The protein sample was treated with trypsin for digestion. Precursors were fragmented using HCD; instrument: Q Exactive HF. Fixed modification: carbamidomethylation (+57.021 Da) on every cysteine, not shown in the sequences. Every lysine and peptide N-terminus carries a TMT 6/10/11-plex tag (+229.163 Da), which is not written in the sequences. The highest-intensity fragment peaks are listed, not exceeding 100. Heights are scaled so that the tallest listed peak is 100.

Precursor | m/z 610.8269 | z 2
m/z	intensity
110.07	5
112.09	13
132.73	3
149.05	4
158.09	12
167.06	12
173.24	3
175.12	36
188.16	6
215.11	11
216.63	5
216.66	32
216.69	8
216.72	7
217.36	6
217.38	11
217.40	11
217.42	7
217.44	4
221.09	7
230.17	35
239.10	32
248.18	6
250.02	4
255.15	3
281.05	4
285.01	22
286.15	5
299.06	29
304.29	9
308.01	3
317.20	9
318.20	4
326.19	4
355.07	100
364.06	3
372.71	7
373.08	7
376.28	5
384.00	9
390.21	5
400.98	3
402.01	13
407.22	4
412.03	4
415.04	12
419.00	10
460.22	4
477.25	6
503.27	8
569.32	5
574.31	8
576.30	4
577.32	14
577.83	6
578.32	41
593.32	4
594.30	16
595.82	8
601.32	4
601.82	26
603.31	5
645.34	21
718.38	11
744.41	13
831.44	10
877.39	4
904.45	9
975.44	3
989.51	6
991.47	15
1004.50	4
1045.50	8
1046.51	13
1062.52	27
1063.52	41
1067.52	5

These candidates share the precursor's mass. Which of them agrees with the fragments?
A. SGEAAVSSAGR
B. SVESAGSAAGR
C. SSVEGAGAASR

A
Count the b and y ions that match: 12 for A, 5 for B and 4 for C.

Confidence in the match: very high, 99%
Annotation: 112.09 -> imm R-NH3, 158.09 -> y1-NH3, 175.12 -> y1, 215.11 -> y2-NH3, 230.17 -> tag ion, 286.15 -> y3-NH3, 317.20 -> b1, 390.21 -> y4, 460.22 -> y5-NH3, 477.25 -> y5, 503.27 -> b3, 574.31 -> b4, 601.82 -> parent-H2O++, 645.34 -> b5, 718.38 -> y8, 744.41 -> b6, 831.44 -> b7, 904.45 -> y10, 989.51 -> b9